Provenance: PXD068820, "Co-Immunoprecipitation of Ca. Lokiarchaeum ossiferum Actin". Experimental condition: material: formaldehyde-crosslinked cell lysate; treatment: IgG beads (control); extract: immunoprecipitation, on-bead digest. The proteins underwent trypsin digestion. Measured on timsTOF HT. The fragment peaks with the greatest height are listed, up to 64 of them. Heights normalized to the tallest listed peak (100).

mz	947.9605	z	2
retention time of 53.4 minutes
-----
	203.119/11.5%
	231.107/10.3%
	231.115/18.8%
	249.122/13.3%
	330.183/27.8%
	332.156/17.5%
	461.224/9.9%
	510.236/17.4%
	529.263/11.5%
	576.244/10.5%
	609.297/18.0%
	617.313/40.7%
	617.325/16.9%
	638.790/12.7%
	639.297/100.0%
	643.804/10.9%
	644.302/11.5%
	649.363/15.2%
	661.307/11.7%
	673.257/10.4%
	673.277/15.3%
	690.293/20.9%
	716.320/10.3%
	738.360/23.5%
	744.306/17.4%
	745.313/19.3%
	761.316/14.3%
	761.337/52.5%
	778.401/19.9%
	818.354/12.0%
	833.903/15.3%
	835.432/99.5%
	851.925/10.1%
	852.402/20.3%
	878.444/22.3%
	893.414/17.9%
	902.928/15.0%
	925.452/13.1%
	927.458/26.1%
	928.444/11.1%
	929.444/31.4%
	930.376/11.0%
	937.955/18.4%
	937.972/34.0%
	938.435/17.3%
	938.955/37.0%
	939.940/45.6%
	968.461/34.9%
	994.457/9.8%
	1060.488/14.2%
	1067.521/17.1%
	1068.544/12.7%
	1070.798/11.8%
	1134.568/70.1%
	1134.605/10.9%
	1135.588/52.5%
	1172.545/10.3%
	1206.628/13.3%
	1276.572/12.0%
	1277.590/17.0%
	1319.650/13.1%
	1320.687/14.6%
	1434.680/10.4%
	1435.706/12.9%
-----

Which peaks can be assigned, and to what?
y(5) 649.363 | y(6) +E 778.401 | y(7) +G 835.432 | y(10) +GEL 1134.568 | y(12) +NA 1319.650 | y(13) +D 1434.680 | b(2) +VM 231.115 | b(3) +V 330.183 | b(4) +M 461.224 | b(5) +D 576.244 | b(6) +N 690.293 | b(7) +A 761.337 | b(8) +G 818.354 | b(10) +EL 1060.488 | b(6)-NH3 673.277 | b(7)-NH3 744.306 | b(9)-NH3 930.376 | a(2) 203.119 | p-H2O++ 938.955

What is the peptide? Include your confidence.
VMVMDNAGELGEFEVVR - very strong, 99%

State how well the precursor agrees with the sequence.
Calc. m/z 947.9555, error +5.3 ppm.

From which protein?
Ferredoxin--NADP reductase (NEF87_004805, A0ABY6HYA4), residues 540 to 556.

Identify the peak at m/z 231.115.
At m/z 231.115 the ion is b(2), which denotes the first 2 residues (VM), charge 1+.

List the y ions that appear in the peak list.
y5, y6, y7, y10, y12 and y13.